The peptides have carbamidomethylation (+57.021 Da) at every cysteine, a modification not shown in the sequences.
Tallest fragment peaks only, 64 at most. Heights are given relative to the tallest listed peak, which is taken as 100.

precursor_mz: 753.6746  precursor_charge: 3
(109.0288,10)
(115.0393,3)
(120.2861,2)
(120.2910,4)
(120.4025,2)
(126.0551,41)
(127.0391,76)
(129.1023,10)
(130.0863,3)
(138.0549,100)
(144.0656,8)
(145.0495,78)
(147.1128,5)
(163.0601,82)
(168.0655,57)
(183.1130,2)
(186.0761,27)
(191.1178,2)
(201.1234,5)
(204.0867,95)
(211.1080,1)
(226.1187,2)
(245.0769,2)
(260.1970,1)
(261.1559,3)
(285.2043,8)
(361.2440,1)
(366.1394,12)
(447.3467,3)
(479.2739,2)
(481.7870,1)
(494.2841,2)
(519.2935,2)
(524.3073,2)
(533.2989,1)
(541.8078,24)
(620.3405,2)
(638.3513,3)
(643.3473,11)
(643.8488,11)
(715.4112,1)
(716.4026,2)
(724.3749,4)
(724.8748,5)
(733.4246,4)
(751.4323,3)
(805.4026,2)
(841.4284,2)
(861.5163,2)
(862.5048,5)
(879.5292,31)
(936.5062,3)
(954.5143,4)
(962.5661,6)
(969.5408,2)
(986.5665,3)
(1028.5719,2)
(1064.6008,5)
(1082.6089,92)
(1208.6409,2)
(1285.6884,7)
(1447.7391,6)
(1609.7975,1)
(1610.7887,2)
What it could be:
1. KLN(HexNAc2Hex6)YTLK with an M+1 precursor | 90%
Formula: C93H156N12O51; Protein match: Aminopeptidase N (Anpep, P97449); Position in protein: 126-132; Stretches of unproven order: none
Fragment assignments:
147.1128 y1+
260.1970 y2+
361.2440 y3+
524.3073 y4+
638.3513 y5+
751.4323 y6+
519.2935 b4+
620.3405 b5+
733.4246 b6+
129.1023 y1-H2O+
130.0863 y1-NH3+
715.4112 b6-H2O+
716.4026 b6-NH3+
138.0549 oxonium HexNAc fragment
144.0656 oxonium HexNAc fragment
168.0655 oxonium HexNAc-2H2O
186.0761 oxonium HexNAc-H2O
204.0867 oxonium HexNAc
366.1394 oxonium HexHexNAc
541.8078 Y1++
643.3473 Y2++
724.3749 Y3++
805.4026 Y4++
879.5292 Y0+
1082.6089 Y1+
1285.6884 Y2+
1447.7391 Y3+
1609.7975 Y4+
643.8488 Y2++ M+1
724.8748 Y3++ M+1
1610.7887 Y4+ M+1

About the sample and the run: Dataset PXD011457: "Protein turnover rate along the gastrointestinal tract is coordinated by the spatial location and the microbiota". Taxonomy: Mus musculus. Sample conditions: fraction: SAX fraction pH 11. The proteins had been digested by trypsin. Precursor fragmentation: HCD.